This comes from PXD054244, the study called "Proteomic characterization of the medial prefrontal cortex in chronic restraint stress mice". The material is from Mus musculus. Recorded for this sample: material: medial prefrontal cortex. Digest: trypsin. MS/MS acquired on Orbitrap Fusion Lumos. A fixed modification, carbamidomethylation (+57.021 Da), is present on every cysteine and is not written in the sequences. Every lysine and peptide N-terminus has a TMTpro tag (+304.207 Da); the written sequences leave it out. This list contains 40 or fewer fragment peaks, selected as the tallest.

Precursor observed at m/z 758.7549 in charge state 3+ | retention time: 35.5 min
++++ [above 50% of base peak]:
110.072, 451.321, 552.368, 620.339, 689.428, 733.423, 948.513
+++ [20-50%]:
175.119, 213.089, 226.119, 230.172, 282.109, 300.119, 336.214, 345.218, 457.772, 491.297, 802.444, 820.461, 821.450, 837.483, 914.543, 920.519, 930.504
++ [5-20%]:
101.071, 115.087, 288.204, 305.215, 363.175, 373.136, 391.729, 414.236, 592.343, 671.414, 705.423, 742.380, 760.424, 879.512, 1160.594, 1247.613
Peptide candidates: {"WELSQPDSIPQHTK": 0.99}
Formula: C90[13C]14H162N22[15N]4O30 | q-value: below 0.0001 | Protein match: Neurofibromin (Nf1, Q04690) | Protein positions: 1833-1846
Matched peaks: 451.321 = y1, 552.368 = y2, 689.428 = y3, 345.218 = y3²⁺, 914.543 = y5, 457.772 = y5²⁺, 491.297 = b1, 620.339 = b2, 733.423 = b3, 820.461 = b4, 948.513 = b5, 1160.594 = b7, 671.414 = y3-H2O, 336.214 = y3-H2O²⁺, 802.444 = b4-H2O, 930.504 = b5-H2O, 592.343 = a2, 705.423 = a3, 920.519 = a5, 213.089 = internal PD, 226.119 = internal QP, 282.109 = internal PDS-H2O, 300.119 = internal PDS, 101.071 = imm(Q), 110.072 = imm(H), 305.215 = cleaved tag